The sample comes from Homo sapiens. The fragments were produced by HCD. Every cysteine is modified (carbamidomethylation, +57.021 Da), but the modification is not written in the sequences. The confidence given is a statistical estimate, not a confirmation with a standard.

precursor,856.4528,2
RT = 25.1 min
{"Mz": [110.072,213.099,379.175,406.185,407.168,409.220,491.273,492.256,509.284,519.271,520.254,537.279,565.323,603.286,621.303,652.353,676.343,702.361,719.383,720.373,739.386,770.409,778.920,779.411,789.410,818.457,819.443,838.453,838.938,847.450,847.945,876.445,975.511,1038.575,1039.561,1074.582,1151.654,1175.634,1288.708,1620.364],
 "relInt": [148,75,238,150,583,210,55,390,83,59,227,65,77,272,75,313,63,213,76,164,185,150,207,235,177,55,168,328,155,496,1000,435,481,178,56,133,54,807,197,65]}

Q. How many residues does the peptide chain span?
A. 16 residues long.

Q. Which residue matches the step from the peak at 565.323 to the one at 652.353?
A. The difference is 87.030, which corresponds to serine (S), residue mass 87.032.

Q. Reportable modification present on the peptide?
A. The answer is no.

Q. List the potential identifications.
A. QGTHITVVSHSRPVGH
Chance of being right: 0.99

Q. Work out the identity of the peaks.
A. [(110.072, "H immonium"), (213.099, "y2"), (406.185, "b4-18"), (407.168, "b4-17"), (409.220, "y4"), (509.284, "a5"), (519.271, "b5-18"), (520.254, "b5-17"), (537.279, "b5"), (565.323, "y5"), (621.303, "b6-17"), (652.353, "y6"), (719.383, "b7-18"), (720.373, "b7-17"), (770.409, "b15-17^2+"), (778.920, "b15^2+"), (789.410, "y7"), (818.457, "b8-18"), (819.443, "b8-17"), (847.450, "parent-18^2+"), (847.945, "parent-17^2+"), (876.445, "y8"), (975.511, "y9"), (1074.582, "y10"), (1175.634, "y11"), (1288.708, "y12")]

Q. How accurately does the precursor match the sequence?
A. -0.2 ppm, based on a calculated m/z of 856.4530.

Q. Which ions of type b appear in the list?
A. b5 and b15.